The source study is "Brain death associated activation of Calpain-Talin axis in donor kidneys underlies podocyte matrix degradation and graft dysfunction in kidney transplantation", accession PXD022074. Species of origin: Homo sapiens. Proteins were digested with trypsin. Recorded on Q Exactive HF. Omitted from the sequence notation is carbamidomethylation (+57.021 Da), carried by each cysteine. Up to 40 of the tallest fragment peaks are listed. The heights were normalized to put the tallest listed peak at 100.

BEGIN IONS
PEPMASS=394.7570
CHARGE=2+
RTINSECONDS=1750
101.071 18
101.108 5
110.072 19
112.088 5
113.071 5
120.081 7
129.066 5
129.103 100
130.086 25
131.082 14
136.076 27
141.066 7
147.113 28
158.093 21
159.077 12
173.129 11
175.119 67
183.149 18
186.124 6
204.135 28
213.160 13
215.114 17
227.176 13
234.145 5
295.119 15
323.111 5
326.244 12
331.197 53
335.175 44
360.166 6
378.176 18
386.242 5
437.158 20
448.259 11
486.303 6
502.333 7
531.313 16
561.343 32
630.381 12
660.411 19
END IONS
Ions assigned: 147.113 (y1 +K), 204.135 (y2 +G), 335.175 (y3 +M), 448.259 (y4 +L), 561.343 (y5 +L), 660.411 (y6 +V), 129.103 (y1-H2O), 130.086 (y1-NH3), 186.124 (y2-H2O), 101.108 (a1), 386.242 (prec-NH3++), 326.244 (internal-VLL)
Possible sequences:
#1 KVLLMGK (99%)
Modified residues: none | Calculated monoisotopic mass: 787.4990 Da | Intensity explained: 42%